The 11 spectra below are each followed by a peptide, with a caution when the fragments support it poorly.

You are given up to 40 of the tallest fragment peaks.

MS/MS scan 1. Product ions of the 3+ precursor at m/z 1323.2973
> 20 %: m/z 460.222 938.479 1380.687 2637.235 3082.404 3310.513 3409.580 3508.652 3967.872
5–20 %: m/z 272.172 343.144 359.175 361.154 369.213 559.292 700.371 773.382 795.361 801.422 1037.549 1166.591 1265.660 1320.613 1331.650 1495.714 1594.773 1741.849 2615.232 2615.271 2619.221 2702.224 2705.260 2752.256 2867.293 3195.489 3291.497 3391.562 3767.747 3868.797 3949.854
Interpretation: no reliable match

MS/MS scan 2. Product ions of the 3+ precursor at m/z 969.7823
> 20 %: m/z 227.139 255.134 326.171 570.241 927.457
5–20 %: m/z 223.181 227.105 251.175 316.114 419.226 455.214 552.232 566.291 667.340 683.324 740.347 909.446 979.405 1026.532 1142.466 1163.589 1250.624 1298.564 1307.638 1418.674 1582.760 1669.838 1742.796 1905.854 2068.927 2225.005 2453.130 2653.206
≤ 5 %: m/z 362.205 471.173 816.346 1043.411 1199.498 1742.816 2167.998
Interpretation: (+26.02)-VEAEDLGVYYC(+57.02)FQGSHVPYTFGGGTK (confidence 90%)
Interpreted peaks: 227.14 is a2, 255.13 is b2, 316.11 is AED internal, 326.17 is b3, 362.21 is y4, 419.23 is y5, 455.21 is b4, 471.17 is YC(+57.02)F internal, 552.23 is b5-H2O, 566.29 is y6, 570.24 is b5, 667.34 is y7, 683.32 is b6, 740.35 is b7, 909.45 is y9-H2O, 927.46 is y9, 1026.53 is y10, 1163.59 is y11, 1250.62 is y12, 1307.64 is y13, 1418.67 is y14-NH3, 1582.76 is y15, 1742.80 is y16, 1905.85 is y17, 2068.93 is y18, 2168.00 is y19, 2225.01 is y20, 2453.13 is y22, 2653.21 is y24

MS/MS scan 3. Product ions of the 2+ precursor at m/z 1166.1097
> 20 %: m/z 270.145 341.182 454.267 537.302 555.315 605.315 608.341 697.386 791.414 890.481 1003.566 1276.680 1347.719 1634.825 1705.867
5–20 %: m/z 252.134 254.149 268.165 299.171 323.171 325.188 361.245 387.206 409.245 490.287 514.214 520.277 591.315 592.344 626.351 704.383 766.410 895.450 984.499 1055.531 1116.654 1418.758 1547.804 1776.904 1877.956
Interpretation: (+42.01)-INALTAASEAAC(+57.02)LIVSVDETIK (confidence 90%)
Interpreted peaks: 252.13 is b2-H2O, 270.15 is b2, 299.17 is NAL internal, 323.17 is b3-H2O, 341.18 is b3, 361.25 is y3, 387.21 is C(+57.02)LI internal, 454.27 is b4, 490.29 is y4, 537.30 is b5-H2O, 555.32 is b5, 605.32 is y5, 608.34 is b6-H2O, 626.35 is b6, 697.39 is b7, 704.38 is y6, 766.41 is b8-H2O, 791.41 is y7, 890.48 is y8, 895.45 is b9-H2O, 984.50 is b10, 1003.57 is y9, 1055.53 is b11, 1116.65 is y10, 1276.68 is y11, 1347.72 is y12, 1418.76 is y13, 1547.80 is y14, 1634.83 is y15, 1705.87 is y16, 1776.90 is y17, 1877.96 is y18

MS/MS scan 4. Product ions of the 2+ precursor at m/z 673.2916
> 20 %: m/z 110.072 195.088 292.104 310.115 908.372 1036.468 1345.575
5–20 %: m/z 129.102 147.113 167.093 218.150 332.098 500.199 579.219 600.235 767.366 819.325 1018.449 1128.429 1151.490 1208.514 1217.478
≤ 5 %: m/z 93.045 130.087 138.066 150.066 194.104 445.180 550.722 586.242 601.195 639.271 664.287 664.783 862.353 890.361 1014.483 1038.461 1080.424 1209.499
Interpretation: HGDPGDAAQQEAK plus a sodium ion in place of a proton (+21.982 Da), site not determined (confidence 90%)
Interpreted peaks: 110.07 is imm H, 129.10 is y1-H2O, 130.09 is y1-NH3, 147.11 is y1, 167.09 is a2, 195.09 is b2, 218.15 is y2, 292.10 is b3-H2O, 310.12 is b3, 579.22 is b6, 600.24 is b12++, 664.29 is parent-H2O++, 664.78 is parent-NH3++, 767.37 is y7, 1018.45 is y10-H2O, 1036.47 is y10, 1128.43 is b11, 1151.49 is y11, 1208.51 is y12, 1345.58 is parent

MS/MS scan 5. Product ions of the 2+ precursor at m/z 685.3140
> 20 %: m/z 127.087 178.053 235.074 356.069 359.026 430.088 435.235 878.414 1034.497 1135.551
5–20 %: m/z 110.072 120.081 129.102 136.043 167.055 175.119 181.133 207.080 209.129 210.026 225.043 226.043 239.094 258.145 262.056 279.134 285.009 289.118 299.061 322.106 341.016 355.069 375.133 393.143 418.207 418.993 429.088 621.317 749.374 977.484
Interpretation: AM(+31.99)TGVEQWPYR (confidence 90%)
Interpreted peaks: 175.12 is y1, 207.08 is a2, 235.07 is b2, 258.15 is TGV internal, 322.11 is M(+31.99)TG internal, 375.13 is b4-H2O, 393.14 is b4, 418.21 is y3-NH3, 435.24 is y3, 621.32 is y4, 749.37 is y5, 878.41 is y6, 977.48 is y7, 1034.50 is y8, 1135.55 is y9

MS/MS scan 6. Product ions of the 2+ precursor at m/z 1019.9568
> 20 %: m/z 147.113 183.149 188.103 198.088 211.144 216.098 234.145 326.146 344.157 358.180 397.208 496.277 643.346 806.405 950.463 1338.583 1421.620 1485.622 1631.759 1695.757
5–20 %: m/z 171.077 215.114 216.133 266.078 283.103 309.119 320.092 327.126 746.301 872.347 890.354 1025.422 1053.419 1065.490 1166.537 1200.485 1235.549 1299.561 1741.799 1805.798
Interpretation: NTQPIM(+15.99)D(+57.02)TDGSYFVYSK (confidence 75%)
Interpreted peaks: 147.11 is y1, 183.15 is PI-CO internal, 188.10 is a2, 198.09 is b2-H2O, 211.14 is PI internal, 216.10 is b2, 216.13 is y2-H2O, 234.15 is y2, 320.09 is M(+15.99)D(+57.02) internal, 326.15 is b3-H2O, 327.13 is b3-NH3, 344.16 is b3, 358.18 is PIM(+15.99) internal, 397.21 is y3, 496.28 is y4, 643.35 is y5, 746.30 is PIM(+15.99)D(+57.02)TD internal, 806.41 is y6, 950.46 is y8, 1065.49 is y9, 1166.54 is y10, 1338.58 is y11, 1421.62 is y12-CH4SO, 1485.62 is y12, 1631.76 is y14-CH4SO, 1695.76 is y14

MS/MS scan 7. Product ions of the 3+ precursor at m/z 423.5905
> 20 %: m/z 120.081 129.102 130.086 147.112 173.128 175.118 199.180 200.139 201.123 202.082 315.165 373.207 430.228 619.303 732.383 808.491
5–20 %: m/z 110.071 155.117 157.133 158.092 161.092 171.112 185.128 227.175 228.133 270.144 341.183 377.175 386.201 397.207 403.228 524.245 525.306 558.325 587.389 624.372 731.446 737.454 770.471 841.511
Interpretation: LSNLALVKPE(+57.02)K (confidence 65%); or LSNLALVK(+57.02)PEK (confidence 5%)
The peaks do not settle the modification site.
Interpreted peaks (top candidate): 129.10 is y1-H2O, 130.09 is y1-NH3, 147.11 is y1, 173.13 is a2, 201.12 is b2, 315.17 is b3, 386.20 is SNLA internal, 430.23 is y3, 558.33 is y4, 770.47 is y6, 841.51 is y7

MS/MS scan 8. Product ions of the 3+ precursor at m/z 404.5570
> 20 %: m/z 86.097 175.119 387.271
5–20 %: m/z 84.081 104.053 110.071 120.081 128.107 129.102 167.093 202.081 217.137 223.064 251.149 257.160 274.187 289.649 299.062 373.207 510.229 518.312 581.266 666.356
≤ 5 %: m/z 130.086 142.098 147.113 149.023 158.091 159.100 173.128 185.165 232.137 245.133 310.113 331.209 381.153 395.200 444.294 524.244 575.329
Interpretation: (+57.02)-SLHDAIMIVR (confidence 50%); or SLH(+57.02)DAIMIVR (confidence 20%); or SLHD(+57.02)AIMIVR (confidence 5%)
The peaks do not settle the modification site.
Interpreted peaks (top candidate): 86.10 is imm L/I, 104.05 is imm M, 110.07 is imm H, 158.09 is y1-NH3, 175.12 is y1, 217.14 is IM-CO internal, 245.13 is IM internal, 251.15 is y4-NH3++, 257.16 is y2-NH3, 274.19 is y2, 387.27 is y3, 395.20 is b3, 510.23 is b4, 518.31 is y4, 581.27 is b5

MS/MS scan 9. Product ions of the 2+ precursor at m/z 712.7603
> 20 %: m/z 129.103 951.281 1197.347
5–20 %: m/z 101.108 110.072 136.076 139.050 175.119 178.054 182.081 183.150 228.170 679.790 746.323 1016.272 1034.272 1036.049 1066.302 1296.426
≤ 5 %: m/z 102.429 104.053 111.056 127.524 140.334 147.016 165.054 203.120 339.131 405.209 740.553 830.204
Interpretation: KVMDSDEDDADY, carrying a sodium ion in place of a proton (+21.982 Da) at an undetermined site (confidence 40%)
Interpreted peaks: 101.11 is a1, 104.05 is imm M, 136.08 is imm Y, 182.08 is y1, 228.17 is b2, 951.28 is y8, 1066.30 is y9, 1197.35 is y10, 1296.43 is y11

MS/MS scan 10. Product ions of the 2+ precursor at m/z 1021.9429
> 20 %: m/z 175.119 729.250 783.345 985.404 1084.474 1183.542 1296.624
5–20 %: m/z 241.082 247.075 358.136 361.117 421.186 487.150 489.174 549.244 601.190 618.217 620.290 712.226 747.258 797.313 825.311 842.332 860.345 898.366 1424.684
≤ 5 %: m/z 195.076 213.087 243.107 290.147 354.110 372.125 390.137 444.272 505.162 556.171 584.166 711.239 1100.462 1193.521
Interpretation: (+42.01)-TDMDNQIVVSDYAQMDR (confidence 80%)
Interpreted peaks: 175.12 is y1, 241.08 is b2-H2O, 243.11 is NQ internal, 247.08 is DM internal, 290.15 is y2, 358.14 is DNQ internal, 361.12 is MDN internal, 372.13 is b3-H2O, 390.14 is b3, 421.19 is y3, 487.15 is b4-H2O, 489.17 is MDNQ internal, 505.16 is b4, 549.24 is y4, 601.19 is b5-H2O, 729.25 is b6-H2O, 747.26 is b6, 783.35 is y6, 842.33 is b7-H2O, 860.35 is b7, 898.37 is y7, 985.40 is y8, 1084.47 is y9, 1183.54 is y10, 1296.62 is y11, 1424.68 is y12

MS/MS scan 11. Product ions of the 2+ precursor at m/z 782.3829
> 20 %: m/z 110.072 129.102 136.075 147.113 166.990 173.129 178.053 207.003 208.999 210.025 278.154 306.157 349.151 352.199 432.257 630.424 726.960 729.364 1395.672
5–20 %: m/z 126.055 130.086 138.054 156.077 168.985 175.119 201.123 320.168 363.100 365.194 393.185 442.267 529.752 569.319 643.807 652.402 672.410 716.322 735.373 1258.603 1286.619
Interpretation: (+26.02)-AAHSEGHITAGLDMK (confidence 45%)
Interpreted peaks: 110.07 is imm H, 129.10 is y1-H2O, 130.09 is y1-NH3, 147.11 is y1, 278.15 is y2, 306.16 is b3, 352.20 is HIT internal, 365.19 is a4, 393.19 is b4, 529.75 is b11++, 643.81 is b13++, 716.32 is b7, 735.37 is y7, 1258.60 is y12, 1286.62 is b13, 1395.67 is y13

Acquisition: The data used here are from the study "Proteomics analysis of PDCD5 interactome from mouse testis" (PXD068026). Organism of origin: Mus musculus. The study identifies proteins that interact with PDCD5 in mouse testis. PDCD5 was immunoprecipitated from wild type mouse testis and the co-purified proteins were identified by LC-MS/MS. PDCD5 immunoprecipitation from testis; SDS-PAGE, in-gel reduction, alkylation and trypsin digestion; C18 StageTip cleanup; nano-LC on 25 cm C18 column, 30 min gradient; Q Exactive Plus, HCD, data-dependent acquisition. Protein cleavage by trypsin. MS/MS acquired on Q Exactive Plus. Fragment m/z values are singly charged equivalents where a charge could be assigned, and as recorded otherwise.